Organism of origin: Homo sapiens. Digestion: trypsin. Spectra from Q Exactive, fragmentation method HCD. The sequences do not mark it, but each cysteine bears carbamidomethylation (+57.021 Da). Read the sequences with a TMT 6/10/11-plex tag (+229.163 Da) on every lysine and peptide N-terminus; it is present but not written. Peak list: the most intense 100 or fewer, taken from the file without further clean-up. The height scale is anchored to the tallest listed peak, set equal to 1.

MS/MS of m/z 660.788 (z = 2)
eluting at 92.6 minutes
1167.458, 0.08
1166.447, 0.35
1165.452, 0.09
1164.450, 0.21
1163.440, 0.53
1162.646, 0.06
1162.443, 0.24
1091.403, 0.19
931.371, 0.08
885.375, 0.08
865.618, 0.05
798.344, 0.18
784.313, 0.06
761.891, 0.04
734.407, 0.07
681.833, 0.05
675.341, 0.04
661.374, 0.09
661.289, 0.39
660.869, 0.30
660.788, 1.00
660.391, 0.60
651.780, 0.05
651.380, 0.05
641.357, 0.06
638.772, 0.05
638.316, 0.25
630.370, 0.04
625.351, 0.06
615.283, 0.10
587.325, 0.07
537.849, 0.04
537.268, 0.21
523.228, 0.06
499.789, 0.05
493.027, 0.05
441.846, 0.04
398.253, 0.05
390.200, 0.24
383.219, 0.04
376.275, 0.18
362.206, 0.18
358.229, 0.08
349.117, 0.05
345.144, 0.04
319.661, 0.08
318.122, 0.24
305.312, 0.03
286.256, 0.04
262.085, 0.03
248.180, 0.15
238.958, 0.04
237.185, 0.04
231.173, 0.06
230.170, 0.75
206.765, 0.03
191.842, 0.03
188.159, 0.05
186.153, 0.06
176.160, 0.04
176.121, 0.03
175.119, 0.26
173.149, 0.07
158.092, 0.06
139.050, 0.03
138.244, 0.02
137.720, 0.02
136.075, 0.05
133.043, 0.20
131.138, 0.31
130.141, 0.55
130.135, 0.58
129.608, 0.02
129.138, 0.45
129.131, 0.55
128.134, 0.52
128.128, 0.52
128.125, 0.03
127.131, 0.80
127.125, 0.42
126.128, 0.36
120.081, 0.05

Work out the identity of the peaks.
ion	m/z
y1	175.119
y4	523.228
y6	784.313
y7	931.371
b1	390.200
b2	537.268
b3	638.316
b4	798.344
b5	885.375
y1-NH3	158.092
y2-NH3	318.122
a1	362.206
precursor-H2O^2	651.780
precursor^2	660.788
internal-TCS	349.117
immonium F	120.081
immonium C(cam)	133.043
tag ion	230.170
reporter ion	126.128
reporter ion	127.125
reporter ion	127.131
reporter ion	128.125
reporter ion	128.128
reporter ion	128.134
reporter ion	129.131
reporter ion	129.138
reporter ion	130.135
reporter ion	130.141
reporter ion	131.138
y1+i	176.121
tag ion+i	231.173
precursor^2+i	661.289

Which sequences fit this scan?
1) CFTCSTCR | secure, 99%

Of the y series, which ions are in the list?
y1, y4, y6 and y7.